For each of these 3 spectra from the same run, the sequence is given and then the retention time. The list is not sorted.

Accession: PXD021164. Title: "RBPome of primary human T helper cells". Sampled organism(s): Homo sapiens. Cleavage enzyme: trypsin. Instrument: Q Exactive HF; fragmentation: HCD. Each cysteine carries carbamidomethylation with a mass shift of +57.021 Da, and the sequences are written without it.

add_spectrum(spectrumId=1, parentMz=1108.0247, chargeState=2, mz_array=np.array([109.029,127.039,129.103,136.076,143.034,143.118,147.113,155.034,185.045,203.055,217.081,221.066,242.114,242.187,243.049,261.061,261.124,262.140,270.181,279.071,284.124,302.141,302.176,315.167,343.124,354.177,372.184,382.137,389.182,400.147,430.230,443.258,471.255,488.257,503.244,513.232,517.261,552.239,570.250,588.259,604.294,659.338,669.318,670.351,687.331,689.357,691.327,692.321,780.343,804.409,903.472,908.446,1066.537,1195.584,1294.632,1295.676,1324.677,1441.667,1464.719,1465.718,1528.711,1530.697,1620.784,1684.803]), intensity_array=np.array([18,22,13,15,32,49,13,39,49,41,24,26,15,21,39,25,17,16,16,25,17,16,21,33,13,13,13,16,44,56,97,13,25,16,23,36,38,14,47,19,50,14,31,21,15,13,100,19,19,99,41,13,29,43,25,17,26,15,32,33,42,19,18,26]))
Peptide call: SESGGLGVSM(ox)VEYVLSSSPADK
P(correct): 99%
Assignments: 691.327 = y7, 804.409 = y8, 430.230 = y4, 400.147 = b5-18, 604.294 = y6, 570.250 = b7-18, 1195.584 = y11, 1528.711 = y14, 903.472 = y9, 517.261 = y5, 513.232 = b6-18, 315.167 = y3-18, 1465.718 = y14-64 iso1, 1464.719 = y14-64, 669.318 = b8-18, 1066.537 = y10, 1684.803 = y16, 1294.632 = y12, 217.081 = b2, 588.259 = b7, 284.124 = int PAD, 262.140 = y2, 270.181 = int LGV, 687.331 = b8, 136.076 = imm(Y), 1441.667 = y13, 659.338 = a8, 147.113 = y1, 129.103 = y1-18, 343.124 = b4-18
Recorded at 103.5 min

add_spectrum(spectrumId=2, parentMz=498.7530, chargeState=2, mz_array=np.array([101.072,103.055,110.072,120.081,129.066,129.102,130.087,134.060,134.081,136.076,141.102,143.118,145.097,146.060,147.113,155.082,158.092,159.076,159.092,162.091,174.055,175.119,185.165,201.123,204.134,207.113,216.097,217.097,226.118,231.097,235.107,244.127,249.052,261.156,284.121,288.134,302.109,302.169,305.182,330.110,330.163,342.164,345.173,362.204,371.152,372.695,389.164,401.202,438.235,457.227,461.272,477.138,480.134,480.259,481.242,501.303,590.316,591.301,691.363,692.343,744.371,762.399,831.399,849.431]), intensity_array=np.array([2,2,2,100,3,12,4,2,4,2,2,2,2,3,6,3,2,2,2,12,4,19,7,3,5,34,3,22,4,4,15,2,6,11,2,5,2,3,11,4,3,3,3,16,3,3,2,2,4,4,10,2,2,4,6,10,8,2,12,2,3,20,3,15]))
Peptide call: FSATEVTNK
P(correct): 99%
Assignments: 120.081 = imm(F), 207.113 = a2, 217.097 = b2-18, 762.399 = y7, 362.204 = y3, 849.431 = y8, 235.107 = b2, 691.363 = y6, 129.102 = y1-18, 261.156 = y2, 461.272 = y4, 590.316 = y5, 147.113 = y1, 288.134 = b3-18, 130.087 = y1-17, 231.097 = int TE, 201.123 = int VT, 216.097 = int TN, 372.695 = y7-18(2+), 345.173 = y3-17, 389.164 = int SATE, 159.076 = int SA, 244.127 = y2-17, 401.202 = int ATEV
Recorded at 44.2 min

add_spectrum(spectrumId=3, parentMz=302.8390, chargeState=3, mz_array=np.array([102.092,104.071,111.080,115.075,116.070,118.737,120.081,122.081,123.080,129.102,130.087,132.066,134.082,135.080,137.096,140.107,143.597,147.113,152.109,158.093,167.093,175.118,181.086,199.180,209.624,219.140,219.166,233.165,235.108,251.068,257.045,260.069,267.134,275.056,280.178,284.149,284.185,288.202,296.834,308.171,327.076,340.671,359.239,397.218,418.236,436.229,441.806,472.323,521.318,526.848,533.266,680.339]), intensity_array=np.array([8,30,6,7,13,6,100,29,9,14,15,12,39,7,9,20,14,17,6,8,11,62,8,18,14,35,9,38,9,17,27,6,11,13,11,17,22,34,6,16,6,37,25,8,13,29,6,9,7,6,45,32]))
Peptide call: ILFDDKR
P(correct): 99%
Assignments: 120.081 = imm(F), 175.118 = y1, 533.266 = y4, 340.671 = y5(2+), 680.339 = y5, 199.180 = a2, 209.624 = y3(2+), 143.597 = y2-17(2+), 418.236 = y3, 267.134 = y4(2+), 158.093 = y1-17, 397.218 = y6(2+), 152.109 = y2(2+), 296.834 = prec-18(3+)
Recorded at 49.7 min